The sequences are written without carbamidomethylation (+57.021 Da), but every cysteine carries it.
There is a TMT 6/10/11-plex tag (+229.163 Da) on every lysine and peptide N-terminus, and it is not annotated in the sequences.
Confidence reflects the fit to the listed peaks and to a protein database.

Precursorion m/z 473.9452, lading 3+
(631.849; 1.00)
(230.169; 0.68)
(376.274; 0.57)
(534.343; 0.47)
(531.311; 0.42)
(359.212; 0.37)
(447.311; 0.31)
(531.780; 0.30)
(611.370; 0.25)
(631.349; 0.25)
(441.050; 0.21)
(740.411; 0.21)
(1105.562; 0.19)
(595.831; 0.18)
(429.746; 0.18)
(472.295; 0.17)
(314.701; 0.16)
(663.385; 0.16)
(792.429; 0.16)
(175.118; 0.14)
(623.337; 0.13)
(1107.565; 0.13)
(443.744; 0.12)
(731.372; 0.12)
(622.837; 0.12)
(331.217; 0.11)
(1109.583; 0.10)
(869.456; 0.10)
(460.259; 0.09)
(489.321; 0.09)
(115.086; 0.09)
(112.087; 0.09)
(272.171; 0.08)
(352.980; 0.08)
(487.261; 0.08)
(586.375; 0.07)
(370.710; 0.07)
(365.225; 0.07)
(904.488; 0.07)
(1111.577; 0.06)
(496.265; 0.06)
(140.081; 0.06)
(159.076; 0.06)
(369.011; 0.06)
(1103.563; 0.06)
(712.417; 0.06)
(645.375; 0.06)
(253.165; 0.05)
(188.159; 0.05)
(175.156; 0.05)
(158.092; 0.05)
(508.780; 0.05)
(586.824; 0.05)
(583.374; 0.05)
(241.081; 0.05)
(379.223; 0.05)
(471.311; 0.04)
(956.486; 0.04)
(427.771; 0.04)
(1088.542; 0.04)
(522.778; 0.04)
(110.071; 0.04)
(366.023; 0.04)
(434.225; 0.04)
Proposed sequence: ELREESAK
Probability: 99%
Formula: C55[13C]8H108N14[15N]2O20; Precursor error: +0.2 ppm; Intensity explained: 50%; Cleavages seen: 7 of 7; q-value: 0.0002
Explained peaks:
112.087 → imm R-NH3
159.076 → int SA
230.169 → tag ion
314.701 → b3++
331.217 → a1
359.212 → b1
370.710 → b4-NH3++
376.274 → y1
379.223 → b4++
443.744 → b5++
447.311 → y2
472.295 → b2
487.261 → b6++
522.778 → b7++
531.311 → y7++
534.343 → y3
611.370 → b3-NH3
645.375 → y4-H2O
663.385 → y4
740.411 → b4-NH3
792.429 → y5
869.456 → b5-NH3
956.486 → b6-NH3

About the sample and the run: The sample was obtained from Chlamydomonas reinhardtii. Recorded for this sample: method: TMT 6-plex, Q Exactive Plus. Digestion enzyme: trypsin. Fragmentation by HCD.